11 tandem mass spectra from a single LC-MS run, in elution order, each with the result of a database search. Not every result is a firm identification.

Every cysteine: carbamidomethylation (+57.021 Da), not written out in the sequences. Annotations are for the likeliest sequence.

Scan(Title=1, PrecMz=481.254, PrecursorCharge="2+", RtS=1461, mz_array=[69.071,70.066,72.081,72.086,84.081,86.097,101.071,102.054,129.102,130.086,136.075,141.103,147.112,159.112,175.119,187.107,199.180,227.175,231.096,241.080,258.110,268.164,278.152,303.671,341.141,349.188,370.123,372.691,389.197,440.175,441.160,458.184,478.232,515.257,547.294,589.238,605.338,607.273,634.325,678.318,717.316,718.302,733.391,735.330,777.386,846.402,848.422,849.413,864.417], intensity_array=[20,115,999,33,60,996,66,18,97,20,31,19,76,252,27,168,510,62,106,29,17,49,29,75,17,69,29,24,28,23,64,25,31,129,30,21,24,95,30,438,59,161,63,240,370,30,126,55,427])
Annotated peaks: 147.11 is y1, 278.15 is y2, 349.19 is y3, 478.23 is y4, 607.27 is y5, 735.33 is y6, 848.42 is y7, 227.18 is b2, 129.10 is y1-H2O, 130.09 is y1-NH3, 717.32 is y6-H2O, 718.30 is y6-NH3, 199.18 is a2, 458.18 is int. QEEA, 84.08 is Imm-K-NH3, 86.10 is Imm-L/I, 101.07 is Imm-Q, 102.05 is Imm-E
Candidate: IIQEEAMK (very high)
PTMs: none | Explained intensity: 42% | Residues the ladder does not order: none
Likely also present: VSVYRQPD, 2+, precursor 482.25. Ions: 187.11 is b2, 231.10 is y2, 515.26 is y4, 605.34 is b5, 678.32 is y5, 733.39 is b6, 777.39 is y6, 864.42 is y7

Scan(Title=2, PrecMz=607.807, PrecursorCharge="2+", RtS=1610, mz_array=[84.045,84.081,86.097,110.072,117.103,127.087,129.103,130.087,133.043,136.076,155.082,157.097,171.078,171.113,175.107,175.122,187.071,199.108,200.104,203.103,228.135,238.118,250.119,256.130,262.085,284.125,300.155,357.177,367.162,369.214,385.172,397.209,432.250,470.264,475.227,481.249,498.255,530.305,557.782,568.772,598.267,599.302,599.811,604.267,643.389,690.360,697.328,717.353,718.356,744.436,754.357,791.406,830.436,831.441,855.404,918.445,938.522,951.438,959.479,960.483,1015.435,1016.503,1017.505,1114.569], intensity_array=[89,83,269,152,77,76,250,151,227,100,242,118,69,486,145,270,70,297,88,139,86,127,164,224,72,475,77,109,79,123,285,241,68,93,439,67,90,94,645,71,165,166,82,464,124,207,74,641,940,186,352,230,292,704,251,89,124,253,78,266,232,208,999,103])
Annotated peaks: 475.23 is y4, 604.27 is y5, 717.35 is y6, 830.44 is y7, 959.48 is y8, 1016.50 is y9, 199.11 is b2, 256.13 is b3, 385.17 is b4, 498.26 is b5, 238.12 is b3-H2O, 367.16 is b4-H2O, 171.11 is a2, 228.14 is a3, 357.18 is a4, 470.26 is a5, 284.13 is int. PGE, 300.16 is int. GEI, 397.21 is int. PGEI, 84.05 is Imm-E-H2O, 86.10 is Imm-L/I
Candidate: TPGEIIEGNER (very high)
PTMs: none | Explained intensity: 36% | Residues the ladder does not order: T1-P2, G8-R11

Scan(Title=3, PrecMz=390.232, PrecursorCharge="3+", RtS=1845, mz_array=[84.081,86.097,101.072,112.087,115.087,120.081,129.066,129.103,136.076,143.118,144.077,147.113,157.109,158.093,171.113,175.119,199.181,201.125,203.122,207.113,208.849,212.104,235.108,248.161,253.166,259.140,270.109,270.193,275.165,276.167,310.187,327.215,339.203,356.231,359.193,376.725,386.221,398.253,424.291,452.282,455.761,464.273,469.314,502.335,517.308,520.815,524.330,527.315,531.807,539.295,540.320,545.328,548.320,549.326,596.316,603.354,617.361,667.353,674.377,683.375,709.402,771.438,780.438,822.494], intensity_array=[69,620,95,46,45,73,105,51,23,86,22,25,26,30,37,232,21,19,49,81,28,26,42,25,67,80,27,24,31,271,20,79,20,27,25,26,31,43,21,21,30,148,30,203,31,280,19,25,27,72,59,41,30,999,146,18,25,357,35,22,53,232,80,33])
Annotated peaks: 175.12 is y1, 276.17 is y2, 502.34 is y4, 617.36 is y5, 771.44 is y7, 386.22 is y7(2+), 464.27 is y8(2+), 520.82 is y9(2+), 549.33 is y10(2+), 129.07 is b2, 398.25 is b4, 667.35 is b7, 780.44 is b8, 157.11 is y1-H2O, 158.09 is y1-NH3, 259.14 is y2-NH3, 455.76 is y8-NH3(2+), 540.32 is y10-H2O(2+), 101.07 is a2, 143.12 is int. GI-CO, 171.11 is int. GI, 270.11 is int. PGD, 270.19 is int. IR, 327.22 is int. GIR, 86.10 is Imm-L/I, 112.09 is Imm-R-NH3
Candidate: AGIRPGDLITR (very high)
PTMs: none | Explained intensity: 75% | Residues the ladder does not order: P5-G6

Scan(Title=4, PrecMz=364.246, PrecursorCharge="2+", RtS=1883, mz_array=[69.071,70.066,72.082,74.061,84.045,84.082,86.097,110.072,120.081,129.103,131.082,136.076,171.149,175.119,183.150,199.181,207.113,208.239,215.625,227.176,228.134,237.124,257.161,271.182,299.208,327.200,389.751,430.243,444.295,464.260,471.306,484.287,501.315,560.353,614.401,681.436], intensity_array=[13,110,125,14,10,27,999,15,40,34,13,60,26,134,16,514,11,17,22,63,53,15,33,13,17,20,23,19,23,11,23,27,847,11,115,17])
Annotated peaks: 175.12 is y1, 444.30 is y4, 501.32 is y5, 614.40 is y6, 227.18 is b2, 257.16 is y2-NH3, 484.29 is y5-NH3, 199.18 is a2, 228.13 is int. IGG, 72.08 is Imm-V, 86.10 is Imm-L/I
Candidate: LIGGLVR (high)
PTMs: none | Explained intensity: 83% | Residues the ladder does not order: G4-V6

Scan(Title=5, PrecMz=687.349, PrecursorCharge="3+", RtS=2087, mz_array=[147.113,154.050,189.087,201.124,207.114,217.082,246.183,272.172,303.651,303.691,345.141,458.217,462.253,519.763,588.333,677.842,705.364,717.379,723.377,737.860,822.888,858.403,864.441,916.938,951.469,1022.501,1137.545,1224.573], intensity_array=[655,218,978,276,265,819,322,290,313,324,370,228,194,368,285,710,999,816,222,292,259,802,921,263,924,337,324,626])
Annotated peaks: 147.11 is y1, 246.18 is y2, 588.33 is y5, 717.38 is y6, 864.44 is y7, 951.47 is y8, 1022.50 is y9, 1137.55 is y10, 1224.57 is y11, 737.86 is y13(2+), 217.08 is b2, 345.14 is b3, 458.22 is b4, 723.38 is b6, 462.25 is b8(2+), 519.76 is b9(2+), 858.40 is b15(2+), 705.36 is b6-H2O, 189.09 is a2, 201.12 is int. IS
Candidate: SEQIKHISDASFEQDVVK (very high)
PTMs: none | Explained intensity: 80% | Residues the ladder does not order: S1-E2, Q14-D15

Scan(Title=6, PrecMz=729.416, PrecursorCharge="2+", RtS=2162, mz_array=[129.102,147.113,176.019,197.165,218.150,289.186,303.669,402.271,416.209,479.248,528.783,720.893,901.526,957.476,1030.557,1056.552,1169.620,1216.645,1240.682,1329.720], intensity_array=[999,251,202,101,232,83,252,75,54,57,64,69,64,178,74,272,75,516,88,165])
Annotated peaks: 147.11 is y1, 218.15 is y2, 289.19 is y3, 402.27 is y4, 901.53 is y9, 1030.56 is y10, 1216.65 is y12, 1329.72 is y13, 957.48 is b9, 479.25 is b9(2+), 1056.55 is b10, 528.78 is b10(2+), 1169.62 is b11, 1240.68 is b12, 129.10 is y1-H2O, 720.89 is parent-NH3(2+)
Candidate: KIGEEATEVVLAAK (very high)
PTMs: none | Explained intensity: 84% | Residues the ladder does not order: G3-E4, A6-V9

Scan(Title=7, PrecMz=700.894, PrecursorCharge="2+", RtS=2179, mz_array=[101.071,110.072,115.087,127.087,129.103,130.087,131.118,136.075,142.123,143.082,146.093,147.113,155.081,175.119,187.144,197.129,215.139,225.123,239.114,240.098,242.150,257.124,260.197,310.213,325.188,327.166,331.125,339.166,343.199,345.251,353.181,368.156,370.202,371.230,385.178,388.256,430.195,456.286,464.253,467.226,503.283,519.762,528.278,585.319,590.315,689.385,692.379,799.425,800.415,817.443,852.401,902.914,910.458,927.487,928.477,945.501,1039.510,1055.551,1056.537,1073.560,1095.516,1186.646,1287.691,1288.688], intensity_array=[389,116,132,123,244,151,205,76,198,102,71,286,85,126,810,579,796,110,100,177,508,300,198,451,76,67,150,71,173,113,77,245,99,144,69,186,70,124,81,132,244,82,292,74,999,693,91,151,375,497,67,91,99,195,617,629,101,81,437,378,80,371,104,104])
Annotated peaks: 147.11 is y1, 260.20 is y2, 388.26 is y3, 503.28 is y4, 590.32 is y5, 689.39 is y6, 817.44 is y7, 945.50 is y8, 1073.56 is y9, 1186.65 is y10, 1287.69 is y11, 215.14 is b2, 456.29 is b4, 129.10 is y1-H2O, 130.09 is y1-NH3, 371.23 is y3-NH3, 799.43 is y7-H2O, 800.42 is y7-NH3, 927.49 is y8-H2O, 928.48 is y8-NH3, 464.25 is y8-H2O(2+), 1055.55 is y9-H2O, 1056.54 is y9-NH3, 528.28 is y9-H2O(2+), 197.13 is b2-H2O, 310.21 is b3-H2O, 187.14 is a2, 692.38 is parent-NH3(2+), 242.15 is int. LQ, 257.12 is int. QQ, 325.19 is int. TLQ-H2O, 331.13 is int. SDQ, 343.20 is int. TLQ, 430.20 is int. QVSD, 101.07 is Imm-Q, 1288.69 is y11 13C
Candidate: ITLQQQVSDQLK (very high)
PTMs: none | Explained intensity: 79% | Residues the ladder does not order: none

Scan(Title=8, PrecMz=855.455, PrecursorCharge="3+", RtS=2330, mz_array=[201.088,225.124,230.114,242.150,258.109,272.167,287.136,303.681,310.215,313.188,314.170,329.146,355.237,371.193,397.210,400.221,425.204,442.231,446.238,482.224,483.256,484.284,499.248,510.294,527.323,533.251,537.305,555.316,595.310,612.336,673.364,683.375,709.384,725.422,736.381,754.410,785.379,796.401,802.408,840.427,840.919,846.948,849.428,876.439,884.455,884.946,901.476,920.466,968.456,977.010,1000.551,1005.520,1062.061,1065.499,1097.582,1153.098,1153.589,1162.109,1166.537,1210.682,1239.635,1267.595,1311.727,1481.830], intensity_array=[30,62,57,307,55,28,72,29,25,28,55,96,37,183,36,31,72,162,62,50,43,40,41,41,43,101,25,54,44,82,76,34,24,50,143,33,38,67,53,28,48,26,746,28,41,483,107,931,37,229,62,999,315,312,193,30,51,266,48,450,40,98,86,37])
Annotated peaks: 446.24 is y4, 736.38 is y14(2+), 849.43 is y16(2+), 884.95 is y17(2+), 920.47 is y18(2+), 977.01 is y19(2+), 1005.52 is y20(2+), 1062.06 is y21(2+), 1097.58 is y22(2+), 1162.11 is y23(2+), 242.15 is b2, 371.19 is b3, 442.23 is b4, 555.32 is b5, 612.34 is b6, 725.42 is b7, 287.14 is y2-NH3, 1239.64 is y11-NH3, 840.43 is y16-H2O(2+), 840.92 is y16-NH3(2+), 876.44 is y17-NH3(2+), 1153.10 is y23-H2O(2+), 1153.59 is y23-NH3(2+), 225.12 is b2-NH3, 425.20 is b4-NH3, 537.31 is b5-H2O, 595.31 is b6-NH3, 527.32 is a5, 201.09 is int. EA, 258.11 is int. QE, 310.22 is int. PIV, 313.19 is int. GIAA, 314.17 is int. EAL, 329.15 is int. QEA, 355.24 is int. ALGI
Candidate: LQEALGIAAPEGSAPIVSREEAAER (low) / LQEALGLAAPEGSAPIVSREEAAER (low)
The I/L forms fit the peaks equally well.
Likely also present: TQGLTPLVVEPAASATR, 2+, precursor 855.98. Ions: 230.11 is b2, 400.22 is b4, 673.36 is y7, 802.41 is y8, 901.48 is y9, 1000.55 is y10, 1210.68 is y12, 1311.73 is y13, 1481.83 is y15

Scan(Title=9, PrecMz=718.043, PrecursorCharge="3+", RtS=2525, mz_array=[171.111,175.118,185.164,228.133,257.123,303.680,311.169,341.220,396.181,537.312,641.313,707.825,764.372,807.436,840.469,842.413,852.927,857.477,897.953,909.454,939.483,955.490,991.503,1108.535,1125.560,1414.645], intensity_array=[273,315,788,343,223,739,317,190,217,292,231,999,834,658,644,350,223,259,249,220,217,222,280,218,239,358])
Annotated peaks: 175.12 is y1, 537.31 is y4, 840.47 is y7, 955.49 is y8, 1414.65 is y13, 707.83 is y13(2+), 764.37 is y14(2+), 842.41 is y16(2+), 341.22 is b3, 185.16 is a2, 228.13 is int. VQ, 257.12 is int. QQ
Candidate: LVQQGVISADDADGFVKAYR (high)
PTMs: none | Explained intensity: 56% | Residues the ladder does not order: L1-Q3, G5-V6, S8-A12, G14-V16, K17-Y19

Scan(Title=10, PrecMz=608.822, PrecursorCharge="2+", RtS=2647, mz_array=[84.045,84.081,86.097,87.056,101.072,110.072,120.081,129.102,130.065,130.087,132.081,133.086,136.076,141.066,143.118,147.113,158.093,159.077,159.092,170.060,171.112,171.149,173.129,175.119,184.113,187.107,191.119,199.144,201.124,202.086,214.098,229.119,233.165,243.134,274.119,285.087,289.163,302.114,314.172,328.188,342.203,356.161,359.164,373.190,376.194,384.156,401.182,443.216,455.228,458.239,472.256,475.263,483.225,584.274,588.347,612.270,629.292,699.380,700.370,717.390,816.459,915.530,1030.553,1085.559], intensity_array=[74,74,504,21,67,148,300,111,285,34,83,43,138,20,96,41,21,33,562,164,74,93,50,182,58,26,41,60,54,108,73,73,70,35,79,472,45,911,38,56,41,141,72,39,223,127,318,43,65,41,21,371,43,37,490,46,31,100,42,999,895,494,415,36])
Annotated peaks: 175.12 is y1, 289.16 is y2, 376.19 is y3, 475.26 is y4, 588.35 is y5, 717.39 is y6, 816.46 is y7, 915.53 is y8, 1030.55 is y9, 302.11 is b2, 401.18 is b3, 629.29 is b5, 158.09 is y1-NH3, 359.16 is y3-NH3, 458.24 is y4-NH3, 699.38 is y6-H2O, 700.37 is y6-NH3, 274.12 is a2, 373.19 is a3, 171.15 is int. VV-CO, 187.11 is int. VS, 199.14 is int. VV, 201.12 is int. VE-CO, 229.12 is int. VE, 243.13 is int. EI, 314.17 is int. DVV, 328.19 is int. VVE, 342.20 is int. VEI, 443.22 is int. DVVE, 84.05 is Imm-E-H2O, 86.10 is Imm-L/I, 87.06 is Imm-N, 159.09 is Imm-W
Candidate: WDVVEIVSNR (very high)
PTMs: none | Explained intensity: 71% | Residues the ladder does not order: none

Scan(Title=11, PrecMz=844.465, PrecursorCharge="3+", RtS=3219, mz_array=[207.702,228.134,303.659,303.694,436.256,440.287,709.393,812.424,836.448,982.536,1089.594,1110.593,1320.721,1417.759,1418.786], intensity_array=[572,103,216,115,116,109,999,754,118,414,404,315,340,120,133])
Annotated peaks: 812.42 is y6, 982.54 is y8, 1110.59 is y9, 1320.72 is y11, 1417.76 is y12, 709.39 is y12(2+), 228.13 is b2, 440.29 is b4, 836.45 is b8-NH3, 436.26 is int. PPLQ
Candidate: QVVIVDQAFNPPLQGIPYTYIR (high)
PTMs: none | Explained intensity: 70% | Residues the ladder does not order: Q1-V2, V3-I4, V5-N10, P12-L13, G15-I16, P17-R22

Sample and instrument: Derived from Burkholderia sp. H5.7(2011). The sample was digested using trypsin. MS instrument: Q Exactive.